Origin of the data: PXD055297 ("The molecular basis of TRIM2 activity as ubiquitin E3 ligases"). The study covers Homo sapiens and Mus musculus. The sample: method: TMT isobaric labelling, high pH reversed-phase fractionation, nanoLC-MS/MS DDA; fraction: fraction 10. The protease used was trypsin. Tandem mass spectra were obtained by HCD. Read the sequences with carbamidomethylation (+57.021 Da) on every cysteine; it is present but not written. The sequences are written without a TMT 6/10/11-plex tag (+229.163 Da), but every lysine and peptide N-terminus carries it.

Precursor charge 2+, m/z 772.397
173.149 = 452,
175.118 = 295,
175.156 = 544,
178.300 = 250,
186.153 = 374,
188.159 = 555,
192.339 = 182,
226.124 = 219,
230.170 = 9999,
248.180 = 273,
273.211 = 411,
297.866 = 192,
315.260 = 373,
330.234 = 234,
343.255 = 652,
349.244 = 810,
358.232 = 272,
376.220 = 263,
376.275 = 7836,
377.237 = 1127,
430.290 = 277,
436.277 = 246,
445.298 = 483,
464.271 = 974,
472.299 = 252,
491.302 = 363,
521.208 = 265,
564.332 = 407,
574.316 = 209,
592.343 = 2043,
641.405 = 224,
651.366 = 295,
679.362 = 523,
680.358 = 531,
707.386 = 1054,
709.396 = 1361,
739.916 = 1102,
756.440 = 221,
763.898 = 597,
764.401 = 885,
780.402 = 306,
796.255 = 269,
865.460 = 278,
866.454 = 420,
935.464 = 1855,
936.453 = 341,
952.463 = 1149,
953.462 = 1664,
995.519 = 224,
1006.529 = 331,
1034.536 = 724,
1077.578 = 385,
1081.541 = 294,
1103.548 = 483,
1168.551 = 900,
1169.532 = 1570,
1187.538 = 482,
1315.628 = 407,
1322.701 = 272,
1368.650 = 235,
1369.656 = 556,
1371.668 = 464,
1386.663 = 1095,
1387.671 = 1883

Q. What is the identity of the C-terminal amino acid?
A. Lysine (K)

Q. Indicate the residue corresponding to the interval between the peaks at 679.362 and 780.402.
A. The step is 101.040; threonine (T) has residue mass 101.048 and matches it.

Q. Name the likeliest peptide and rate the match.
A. FSQSTGDTDK (confidence 90%)

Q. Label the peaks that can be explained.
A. intact tag (230.170); y1 (376.275); y3 (592.343); y7-NH3 (935.464); b7 (952.463); b1 (377.237); y4 (707.386); b2 (464.271); b9 (1168.551); y5 (764.401); a1 (349.244); parent-NH3++ (763.898); b4 (679.362); a3 (564.332); y2 (491.302); b5 (780.402); a4 (651.366); y6 (865.460); a2 (436.277); b3-H2O (574.316)

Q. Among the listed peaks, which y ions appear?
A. y1, y2, y3, y4, y5 and y6.